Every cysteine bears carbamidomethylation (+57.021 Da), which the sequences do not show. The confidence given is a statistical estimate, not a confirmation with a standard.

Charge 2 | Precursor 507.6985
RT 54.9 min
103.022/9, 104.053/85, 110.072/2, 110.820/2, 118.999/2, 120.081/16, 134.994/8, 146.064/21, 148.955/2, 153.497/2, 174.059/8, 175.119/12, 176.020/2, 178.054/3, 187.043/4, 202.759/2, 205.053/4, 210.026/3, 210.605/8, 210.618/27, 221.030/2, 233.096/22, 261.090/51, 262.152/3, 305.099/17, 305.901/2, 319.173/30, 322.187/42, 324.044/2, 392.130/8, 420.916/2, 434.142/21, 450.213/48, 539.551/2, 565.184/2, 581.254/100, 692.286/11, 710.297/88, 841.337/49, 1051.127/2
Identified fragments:
* 104.05 = immonium M
* 146.06 = a1+
* 174.06 = b1+
* 175.12 = y1+
* 233.10 = ME-CO internal
* 261.09 = ME internal
* 262.15 = y2+
* 305.10 = b2+
* 319.17 = y3+
* 392.13 = MEM internal
* 434.14 = b3+
* 450.21 = y4+
* 565.18 = b4+
* 581.25 = y5+
* 692.29 = y6-H2O+
* 710.30 = y6+
* 841.34 = y7+
ID: [Acetyl]-MMEMMGSR
Confidence in the match: 99%
Also possible: none
PTMs: acetylation on the N-terminus
Monoisotopic mass: 1013.3803 Da
From protein: Cyclic AMP-responsive element-binding protein 5 (CREB5, Q02930)

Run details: Organism: Homo sapiens. Recorded for this sample: strain: U2OS; material: cells; method: Q Exactive HF; fraction: F3. MS2 fragmentation method: HCD.